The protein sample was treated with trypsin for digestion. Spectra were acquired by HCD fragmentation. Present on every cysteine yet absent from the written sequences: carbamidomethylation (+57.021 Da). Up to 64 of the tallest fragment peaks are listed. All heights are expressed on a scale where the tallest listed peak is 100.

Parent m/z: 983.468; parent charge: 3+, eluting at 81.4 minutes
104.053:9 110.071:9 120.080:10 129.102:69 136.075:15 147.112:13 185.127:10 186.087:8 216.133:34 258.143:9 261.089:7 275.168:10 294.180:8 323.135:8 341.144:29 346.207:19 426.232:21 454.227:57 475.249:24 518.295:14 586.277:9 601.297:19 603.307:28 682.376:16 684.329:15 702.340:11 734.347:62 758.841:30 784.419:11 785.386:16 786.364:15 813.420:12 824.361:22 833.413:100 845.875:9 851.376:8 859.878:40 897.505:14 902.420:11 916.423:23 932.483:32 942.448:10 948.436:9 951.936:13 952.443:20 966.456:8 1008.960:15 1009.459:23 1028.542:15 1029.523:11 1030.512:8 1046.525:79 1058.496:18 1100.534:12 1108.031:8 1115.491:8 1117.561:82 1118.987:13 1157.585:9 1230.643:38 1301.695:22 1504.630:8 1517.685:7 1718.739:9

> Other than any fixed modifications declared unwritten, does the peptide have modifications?
No modifications to list.

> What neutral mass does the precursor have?
Using (m/z − 1.00728) × 3, the mass is 2947.382 Da.

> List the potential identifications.
SKPDKDLLMEEDDMALANVVMQEAQK
ID confidence: secure, 99%

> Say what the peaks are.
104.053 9 imm(M)
110.071 9 none
120.080 10 none
129.102 69 y1-H2O
136.075 15 none
147.112 13 y1
185.127 10 int(AL)
186.087 8 int(AN)
216.133 34 b2
258.143 9 y2-NH3
261.089 7 int(ME)
275.168 10 y2
294.180 8 none
323.135 8 none
341.144 29 none
346.207 19 y3
426.232 21 none
454.227 57 none
475.249 24 y4
518.295 14 none
586.277 9 y5-NH3
601.297 19 none
603.307 28 y5
682.376 16 int(PDKDLL)
684.329 15 none
702.340 11 none
734.347 62 y6
758.841 30 b13(2+)
784.419 11 b7
785.386 16 none
786.364 15 none
813.420 12 none
824.361 22 b14(2+)
833.413 100 y7
845.875 9 none
851.376 8 none
859.878 40 b15(2+)
897.505 14 b8
902.420 11 none
916.423 23 b16(2+)
932.483 32 y8
942.448 10 none
948.436 9 none
951.936 13 b17(2+)
952.443 20 b17(2+)+i
966.456 8 none
1008.960 15 b18(2+)
1009.459 23 b18(2+)+i
1028.542 15 b9
1029.523 11 none
1030.512 8 none
1046.525 79 y9
1058.496 18 b19(2+)
1100.534 12 y10-NH3
1108.031 8 b20(2+)
1115.491 8 none
1117.561 82 y10
1118.987 13 none
1157.585 9 b10
1230.643 38 y11
1301.695 22 none
1504.630 8 none
1517.685 7 none
1718.739 9 b15